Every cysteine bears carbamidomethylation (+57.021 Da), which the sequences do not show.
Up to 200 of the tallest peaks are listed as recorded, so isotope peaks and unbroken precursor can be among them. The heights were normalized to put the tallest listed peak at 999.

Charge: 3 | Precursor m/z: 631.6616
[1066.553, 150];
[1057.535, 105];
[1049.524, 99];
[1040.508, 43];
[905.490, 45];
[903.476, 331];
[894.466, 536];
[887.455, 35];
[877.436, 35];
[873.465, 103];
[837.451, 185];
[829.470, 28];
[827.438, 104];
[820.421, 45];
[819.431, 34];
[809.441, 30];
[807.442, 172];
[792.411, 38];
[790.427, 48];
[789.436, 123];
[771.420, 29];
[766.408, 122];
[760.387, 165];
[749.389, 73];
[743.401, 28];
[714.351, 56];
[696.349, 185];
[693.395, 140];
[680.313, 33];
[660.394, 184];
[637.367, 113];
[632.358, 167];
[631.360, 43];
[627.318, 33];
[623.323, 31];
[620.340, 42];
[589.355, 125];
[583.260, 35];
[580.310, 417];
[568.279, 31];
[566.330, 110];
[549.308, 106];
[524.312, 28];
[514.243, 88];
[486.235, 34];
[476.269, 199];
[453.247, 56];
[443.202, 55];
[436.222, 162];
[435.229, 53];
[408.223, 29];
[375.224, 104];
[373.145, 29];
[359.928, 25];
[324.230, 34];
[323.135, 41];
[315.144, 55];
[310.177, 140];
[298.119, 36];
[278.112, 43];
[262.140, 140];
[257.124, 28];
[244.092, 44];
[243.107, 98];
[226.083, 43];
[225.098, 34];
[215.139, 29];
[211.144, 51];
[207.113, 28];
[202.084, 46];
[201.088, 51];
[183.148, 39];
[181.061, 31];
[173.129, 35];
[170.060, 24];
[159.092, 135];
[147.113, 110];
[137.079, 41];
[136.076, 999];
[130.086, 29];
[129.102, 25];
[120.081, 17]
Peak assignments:
m/z 147.11: y1
m/z 262.14: y2
m/z 375.22: y3
m/z 476.27: y4
m/z 589.36: y5
m/z 660.39: y6
m/z 789.44: y7
m/z 903.48: y8
m/z 1066.55: y9
m/z 315.14: b2
m/z 443.20: b3
m/z 514.24: b4
m/z 627.32: b5
m/z 714.35: b6
m/z 827.44: b7
m/z 129.10: y1-H2O
m/z 130.09: y1-NH3
m/z 771.42: y7-H2O
m/z 1049.52: y9-NH3
m/z 298.12: b2-NH3
m/z 696.35: b6-H2O
m/z 809.44: b7-H2O
m/z 201.09: int EA
m/z 215.14: int LT
m/z 226.08: int NE-H2O
m/z 244.09: int NE
m/z 257.12: int QQ
m/z 278.11: int YN
m/z 136.08: immonium Y
m/z 159.09: immonium W
m/z 137.08: immonium Y M+1
Suggested sequence: WQQALSLYNEALTIDK
ID confidence: near certain
Intensity explained: 47%; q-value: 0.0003

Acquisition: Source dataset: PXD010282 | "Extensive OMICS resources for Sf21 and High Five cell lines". Species in the dataset: Spodoptera frugiperda and Trichoplusia ni. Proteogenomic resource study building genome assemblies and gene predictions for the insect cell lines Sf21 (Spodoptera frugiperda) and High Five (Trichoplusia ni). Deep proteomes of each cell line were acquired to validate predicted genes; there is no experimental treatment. The sample: strain: High Five; material: cells; extract: tryptic peptides, high pH reversed-phase prefractionated; method: MaxQuant Andromeda peak list, HCD FTMS. Protein digestion was performed with trypsin. The software merged each recognised isotope cluster into one peak at charge 1.